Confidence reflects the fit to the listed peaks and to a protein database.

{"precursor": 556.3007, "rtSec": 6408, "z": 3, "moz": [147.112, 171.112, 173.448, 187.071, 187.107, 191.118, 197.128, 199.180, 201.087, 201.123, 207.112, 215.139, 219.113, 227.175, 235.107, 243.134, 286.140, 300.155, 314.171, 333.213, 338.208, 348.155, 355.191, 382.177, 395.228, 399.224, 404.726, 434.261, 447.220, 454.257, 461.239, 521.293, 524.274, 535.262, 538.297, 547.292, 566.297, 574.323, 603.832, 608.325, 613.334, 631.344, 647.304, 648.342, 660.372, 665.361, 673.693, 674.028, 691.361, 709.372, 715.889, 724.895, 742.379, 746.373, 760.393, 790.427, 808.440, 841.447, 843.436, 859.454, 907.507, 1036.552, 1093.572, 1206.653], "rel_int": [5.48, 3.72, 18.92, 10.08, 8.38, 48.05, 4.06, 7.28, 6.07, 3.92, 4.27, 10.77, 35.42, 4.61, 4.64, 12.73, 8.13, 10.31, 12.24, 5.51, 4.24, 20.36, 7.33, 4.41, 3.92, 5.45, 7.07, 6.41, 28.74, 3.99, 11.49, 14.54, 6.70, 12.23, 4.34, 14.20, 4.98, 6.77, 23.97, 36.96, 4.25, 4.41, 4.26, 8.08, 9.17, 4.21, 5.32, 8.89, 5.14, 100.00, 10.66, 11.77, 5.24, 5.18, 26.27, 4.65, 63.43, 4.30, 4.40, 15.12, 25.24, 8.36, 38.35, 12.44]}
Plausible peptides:
1. FAELLGEVVTSSTK(cm)K	65%
2. FAELLGEVVTSSTKK(cm)	5%
Precursor neutral mass: 1665.880 Da
Peak labels, taking the likeliest candidate: y1 (147.112), y2 (333.213), y3 (434.261), y4 (521.293), y5 (608.325), y6 (709.372), y6²⁺ (355.191), y7 (808.440), y7²⁺ (404.726), y8 (907.507), y8²⁺ (454.257), y9 (1036.552), y10 (1093.572), y10²⁺ (547.292), y11 (1206.653), y11²⁺ (603.832), y12²⁺ (660.372), y13²⁺ (724.895), b2 (219.113), b3 (348.155), b4 (461.239), b5 (574.323), b6 (631.344), b7 (760.393), b8 (859.454), y6-H2O (691.361), y7-H2O (790.427), y13-H2O²⁺ (715.889), b6-H2O (613.334), b7-H2O (742.379), b8-H2O (841.447), a2 (191.118), internal-LG (171.112), internal-GE (187.071), internal-LL-CO (199.180), internal-AE (201.087), internal-VT (201.123), internal-EL-CO (215.139), internal-LL (227.175), internal-EL (243.134), internal-GEV (286.140), internal-LGE (300.155), internal-AEL (314.171), internal-LGEV (399.224)

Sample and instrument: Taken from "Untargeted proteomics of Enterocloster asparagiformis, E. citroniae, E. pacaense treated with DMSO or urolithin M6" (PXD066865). Sample details: material: cell lysate; treatment: vehicle (DMSO); time: 4 h. For digestion, trypsin was used. For these measurements the instrument was Orbitrap Fusion.